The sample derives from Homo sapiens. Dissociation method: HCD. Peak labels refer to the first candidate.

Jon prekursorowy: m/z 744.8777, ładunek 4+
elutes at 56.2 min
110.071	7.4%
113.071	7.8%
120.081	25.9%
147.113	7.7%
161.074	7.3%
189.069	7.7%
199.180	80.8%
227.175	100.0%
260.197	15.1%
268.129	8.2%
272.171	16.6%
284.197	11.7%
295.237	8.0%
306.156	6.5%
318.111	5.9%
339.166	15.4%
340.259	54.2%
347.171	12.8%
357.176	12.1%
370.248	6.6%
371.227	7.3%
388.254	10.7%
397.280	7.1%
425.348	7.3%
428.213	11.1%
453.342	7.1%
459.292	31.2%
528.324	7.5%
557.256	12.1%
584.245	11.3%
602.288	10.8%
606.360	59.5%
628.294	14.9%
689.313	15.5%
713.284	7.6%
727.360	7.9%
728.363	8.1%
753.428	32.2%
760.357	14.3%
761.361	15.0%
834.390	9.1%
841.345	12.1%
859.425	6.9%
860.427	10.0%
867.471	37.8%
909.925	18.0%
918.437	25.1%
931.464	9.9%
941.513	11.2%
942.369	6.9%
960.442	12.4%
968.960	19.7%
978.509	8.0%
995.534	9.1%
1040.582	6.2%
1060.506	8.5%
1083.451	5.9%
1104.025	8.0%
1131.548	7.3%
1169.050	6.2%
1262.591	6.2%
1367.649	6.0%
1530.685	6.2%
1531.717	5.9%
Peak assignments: 110.07 [imm(H)], 120.08 [imm(F)], 147.11 [y1], 161.07 [internal-GM-CO], 189.07 [internal-GM], 199.18 [a2], 227.18 [b2], 260.20 [y2], 284.20 [internal-LIG], 306.16 [internal-PAH], 318.11 [internal-GME], 340.26 [b3], 347.17 [internal-FAQ], 371.23 [y3-NH3], 388.25 [y3], 397.28 [internal-LLIG], 425.35 [a4], 453.34 [b4], 459.29 [y4], 584.25 [internal-PAHYD], 606.36 [y5], 713.28 [internal-PAHYDE], 753.43 [y6], 834.39 [y13^2], 867.47 [y7], 909.93 [y15-NH3^2], 918.44 [y15^2], 941.51 [b9], 960.44 [y16-NH3^2], 968.96 [y16^2], 978.51 [y8-NH3], 995.53 [y8], 1040.58 [b10], 1104.03 [y19^2], 1262.59 [y22^2], 1367.65 [y11]
Assignment: LLLIGMEGNVTPAHYDEQQNFFAQIK
How sure: 99%
Runners-up: none close
Modified residues: none | Formula: C135H206N34O40S | Share of listed intensity explained: 72% | Backbone bonds with an ion: 17 of 25 | Protein's organism: Homo sapiens | Precursor neutral mass: 2975.482 Da | Order taken from the database: G5-E7, G8-N9, P12-A13, H14-Y15, D16-Q18